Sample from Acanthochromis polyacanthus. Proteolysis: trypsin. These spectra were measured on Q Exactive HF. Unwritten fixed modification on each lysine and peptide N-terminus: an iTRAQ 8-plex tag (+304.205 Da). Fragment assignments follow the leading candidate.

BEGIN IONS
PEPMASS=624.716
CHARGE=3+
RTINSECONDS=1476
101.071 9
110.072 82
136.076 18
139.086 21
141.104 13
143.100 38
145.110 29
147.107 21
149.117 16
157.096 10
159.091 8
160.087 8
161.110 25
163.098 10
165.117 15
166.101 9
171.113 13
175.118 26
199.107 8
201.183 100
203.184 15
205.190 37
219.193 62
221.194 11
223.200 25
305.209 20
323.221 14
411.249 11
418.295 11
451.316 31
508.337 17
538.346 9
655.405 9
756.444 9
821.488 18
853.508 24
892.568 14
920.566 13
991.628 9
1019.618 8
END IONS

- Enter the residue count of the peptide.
  11 residues.

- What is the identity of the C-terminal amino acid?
  The residue is lysine (K).

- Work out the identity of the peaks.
  - y1, 451.316
- y2, 508.337
- y3, 655.405
- y4, 756.444
- y5, 853.508
- b4, 821.488
- b4^2+, 411.249
- b5, 920.566
- b6, 1019.618
- a5, 892.568
- a6, 991.628
- tag ion, 305.209

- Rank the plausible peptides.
  RFVNVVPTFGK - 0.99

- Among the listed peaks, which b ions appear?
  b4, b5 and b6.